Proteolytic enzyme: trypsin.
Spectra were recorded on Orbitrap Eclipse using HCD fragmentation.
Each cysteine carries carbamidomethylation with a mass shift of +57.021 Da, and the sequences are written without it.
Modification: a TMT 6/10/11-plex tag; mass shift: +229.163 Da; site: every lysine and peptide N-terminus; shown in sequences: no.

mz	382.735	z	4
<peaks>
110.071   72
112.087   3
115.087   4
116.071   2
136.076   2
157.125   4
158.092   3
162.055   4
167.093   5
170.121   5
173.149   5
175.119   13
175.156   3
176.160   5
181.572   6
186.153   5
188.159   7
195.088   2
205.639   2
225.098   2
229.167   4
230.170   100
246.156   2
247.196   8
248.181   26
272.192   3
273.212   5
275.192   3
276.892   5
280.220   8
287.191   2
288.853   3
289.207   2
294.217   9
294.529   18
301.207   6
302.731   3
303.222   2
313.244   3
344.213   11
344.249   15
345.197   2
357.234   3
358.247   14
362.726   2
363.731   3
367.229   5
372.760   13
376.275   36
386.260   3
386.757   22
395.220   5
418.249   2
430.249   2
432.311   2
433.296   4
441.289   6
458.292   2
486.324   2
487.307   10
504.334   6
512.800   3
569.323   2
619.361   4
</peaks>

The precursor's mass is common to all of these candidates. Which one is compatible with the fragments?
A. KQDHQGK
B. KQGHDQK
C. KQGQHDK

Option B: KQGHDQK. The number of matched b and y ions is 4 for A, 7 for B and 5 for C.

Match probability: 99%
Annotated peaks: y1+ at 376.275, y2+ at 504.334, y3+ at 619.361, b1++ at 294.217, b2++ at 358.247, b3++ at 386.757, b5++ at 512.800, y2-H2O+ at 486.324, y2-NH3+ at 487.307, immonium H at 110.071, whole tag at 230.170